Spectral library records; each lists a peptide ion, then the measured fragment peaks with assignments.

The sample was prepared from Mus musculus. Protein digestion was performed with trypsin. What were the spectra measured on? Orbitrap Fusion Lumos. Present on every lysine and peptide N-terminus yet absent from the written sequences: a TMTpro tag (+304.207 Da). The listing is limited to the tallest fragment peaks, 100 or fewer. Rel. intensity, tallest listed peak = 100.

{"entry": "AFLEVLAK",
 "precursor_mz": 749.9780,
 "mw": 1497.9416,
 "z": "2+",
 "ions": [[1338.812,64],[1269.786,11],[1194.742,12],[1048.629,21,"b(7)"],[977.598,57,"b(6)"],[976.632,19,"y(6)"],[864.515,65,"b(5)"],[863.552,27,"y(5)"],[765.445,100,"b(4)"],[737.452,10,"a(4)"],[734.507,34,"y(4)"],[636.403,33,"b(3)"],[635.440,47,"y(3)"],[564.930,9],[523.319,43,"b(2)"],[522.357,45,"y(2)"],[451.320,42,"y(1)"],[398.465,9],[388.287,10],[383.322,9],[376.251,60,"b(1)"],[375.540,8],[363.487,9],[348.257,12,"a(1)"],[305.214,21,"intact tag"],[232.177,10],[230.170,30],[208.933,7],[157.200,7],[140.763,6],[123.513,6],[116.070,5]]}
Conf.: 99%

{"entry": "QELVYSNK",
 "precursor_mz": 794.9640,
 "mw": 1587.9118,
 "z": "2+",
 "ions": [[1571.896,9],[1524.893,4],[1428.780,50],[1427.780,24],[1410.760,7],[1359.750,10],[1356.745,5],[1284.713,6],[1156.637,21],[1138.607,12,"b(7)"],[1120.601,4,"b(7)-H2O"],[1027.608,15,"y(6)"],[1024.565,13,"b(6)"],[969.523,4],[964.409,3],[937.531,42,"b(5)"],[914.526,28,"y(5)"],[909.534,8,"a(5)"],[896.518,3,"y(5)-H2O"],[815.457,78,"y(4)"],[814.452,4],[797.443,5,"y(4)-H2O"],[774.467,92,"b(4)"],[760.408,3],[746.474,13,"a(4)"],[675.399,100,"b(3)"],[660.335,4],[656.327,3],[652.394,53,"y(3)"],[647.404,22,"a(3)"],[623.060,3],[565.362,27,"y(2)"],[562.365,3],[562.315,90,"b(2)"],[548.376,4],[534.320,12,"a(2)"],[486.824,3],[470.885,3],[455.292,3],[451.319,40,"y(1)"],[433.273,61,"b(1)"],[405.278,15,"a(1)"],[388.288,23],[342.202,3,"internal ELV"],[322.241,5],[321.211,4],[305.214,50,"intact tag"],[304.211,4],[248.193,6],[232.176,9],[230.170,40],[229.168,3],[190.023,2],[179.169,4],[173.149,4],[167.315,2],[149.228,4],[149.219,5],[149.200,2],[139.789,2],[138.897,3],[137.513,3],[136.075,3,"Y immonium"],[125.119,2],[116.029,2]]}
Conf.: 99%

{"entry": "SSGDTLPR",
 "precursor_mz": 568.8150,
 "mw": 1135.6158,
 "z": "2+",
 "ions": [[1118.616,6],[1099.562,2],[1072.580,9],[1003.482,2],[975.594,3],[975.487,26],[958.469,7],[957.479,2],[938.480,2],[934.474,2],[914.447,2],[912.445,4],[907.462,8],[875.412,17],[865.461,16,"b(6)"],[847.449,2,"b(6)-H2O"],[845.483,2],[837.466,5,"a(6)"],[832.418,3],[821.432,2],[793.436,2],[775.448,2],[760.387,4],[752.376,20,"b(5)"],[745.387,4,"y(7)"],[734.366,7,"b(5)-H2O"],[724.376,2,"a(5)"],[715.369,4],[708.356,3],[703.451,13],[702.449,4],[697.358,3],[660.307,25],[651.328,50,"b(4)"],[650.327,2],[645.422,2],[643.281,5],[631.339,3],[628.340,2],[606.399,5],[601.333,2,"y(5)"],[583.321,2,"y(5)-H2O"],[579.340,2],[554.317,2],[546.803,3],[543.312,2],[538.353,2],[536.294,3],[508.339,2],[503.277,2],[499.295,2],[490.820,4],[486.304,100,"y(4)"],[479.279,2,"b(2)"],[468.281,5],[451.320,8],[442.276,11],[440.284,3],[433.273,9],[430.816,4],[414.278,2],[408.142,2],[405.279,2],[392.247,6,"b(1)"],[388.289,3],[385.256,5,"y(3)"],[382.190,2],[377.177,4],[352.731,2],[349.183,4],[322.241,3],[321.209,3],[314.672,2],[305.215,10,"intact tag"],[289.162,3],[274.188,2],[274.103,2,"internal GDT"],[272.172,19,"y(2)"],[262.167,3],[262.151,70],[255.145,37,"y(2)-NH3"],[245.125,5],[233.180,5],[232.176,2],[230.170,14],[230.149,2],[215.140,2,"internal TL"],[212.140,4],[201.066,5],[175.119,22,"y(1)"],[174.102,3],[173.150,2],[157.076,4],[145.076,4],[140.082,3],[136.076,4],[116.071,3],[115.087,3],[112.087,4,"R-NH3 immonium"],[110.071,6]]}
Conf.: 99%